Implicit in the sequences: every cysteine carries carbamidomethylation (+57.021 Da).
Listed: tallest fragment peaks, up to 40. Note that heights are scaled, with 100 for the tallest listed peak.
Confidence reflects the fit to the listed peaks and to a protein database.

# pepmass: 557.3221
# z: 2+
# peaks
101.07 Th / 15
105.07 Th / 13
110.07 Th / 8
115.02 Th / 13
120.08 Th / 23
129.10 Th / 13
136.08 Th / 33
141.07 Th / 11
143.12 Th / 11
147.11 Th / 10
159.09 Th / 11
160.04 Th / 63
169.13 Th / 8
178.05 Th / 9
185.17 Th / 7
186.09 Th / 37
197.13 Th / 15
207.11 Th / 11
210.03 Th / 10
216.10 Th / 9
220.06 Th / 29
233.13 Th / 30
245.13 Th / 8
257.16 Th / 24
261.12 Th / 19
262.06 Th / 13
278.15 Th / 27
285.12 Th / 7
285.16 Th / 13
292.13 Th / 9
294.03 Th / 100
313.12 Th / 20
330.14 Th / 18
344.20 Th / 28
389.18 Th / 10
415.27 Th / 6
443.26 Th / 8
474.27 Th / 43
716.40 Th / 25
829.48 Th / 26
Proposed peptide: GGAVLLEPVMK
Confidence in the match: firm
Modifications: none
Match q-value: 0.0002
Peaks accounted for: y4 = 474.27, b3 = 186.09, y2 = 278.15, y7 = 829.48, y6 = 716.40, a4 = 257.16, y2-NH3 = 261.12, b4 = 285.16, y1-H2O = 129.10, y1 = 147.11

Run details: The proteins had been digested by trypsin. The experiment used Orbitrap Fusion as its mass spectrometer. Fragment m/z values are singly charged equivalents where a charge could be assigned, and as recorded otherwise.